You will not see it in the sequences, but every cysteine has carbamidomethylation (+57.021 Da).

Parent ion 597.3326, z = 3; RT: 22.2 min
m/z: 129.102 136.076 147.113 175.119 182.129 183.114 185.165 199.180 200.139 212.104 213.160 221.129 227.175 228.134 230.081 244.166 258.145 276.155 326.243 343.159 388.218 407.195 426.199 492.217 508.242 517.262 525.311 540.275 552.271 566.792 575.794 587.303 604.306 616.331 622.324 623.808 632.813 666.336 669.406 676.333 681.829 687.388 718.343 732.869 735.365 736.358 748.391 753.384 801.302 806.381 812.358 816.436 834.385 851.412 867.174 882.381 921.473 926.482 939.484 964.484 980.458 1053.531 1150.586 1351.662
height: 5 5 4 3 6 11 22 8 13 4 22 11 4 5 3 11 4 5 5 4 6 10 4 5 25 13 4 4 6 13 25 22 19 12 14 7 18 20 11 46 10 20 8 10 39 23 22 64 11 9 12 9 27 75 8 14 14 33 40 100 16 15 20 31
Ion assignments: 147.113 y1 +K | 244.166 y2 +P | 388.218 y4 +GS | 517.262 y5 +E | 616.331 y6 +V | 753.384 y7 +H | 939.484 y9 +SV | 1053.531 y10 +N | 1150.586 y11 +P | 575.794 y11(2+) | 604.306 y12(2+) +G | 632.813 y13(2+) +G | 1351.662 y14 +S | 676.333 y14(2+) | 732.869 y15(2+) +L | 213.160 b2 +VI | 326.243 b3 +I | 129.102 y1-H2O | 736.358 y7-NH3 | 921.473 y9-H2O | 566.792 y11-H2O(2+) | 623.808 y13-H2O(2+) | 185.165 a2 | 199.180 int II-CO | 212.104 int PN | 227.175 int II | 258.145 int LSG
Sequences that fit:
* VIILSGGPNSVHVEGSPK	0.99
Mods: none; Monoisotopic mass: 1788.9734 Da; Backbone bonds with an ion: 14 of 17; Protein match: GMP synthase [glutamine-hydrolyzing] (PPAR00522_LOCUS17703, A0A7S0YS74); Neutral mass: 1788.976 Da

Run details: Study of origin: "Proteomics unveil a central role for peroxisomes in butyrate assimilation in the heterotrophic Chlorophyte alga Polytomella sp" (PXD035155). The material is from Polytomella sp. SAG 198.80. Recorded for this sample: strain: SAG 198.80; material: cells; medium: HBP medium with butyrate (1 gC/L); time: exponential growth phase. Proteins were cut into peptides with trypsin. Measurements were performed with Q Exactive HF as the instrument.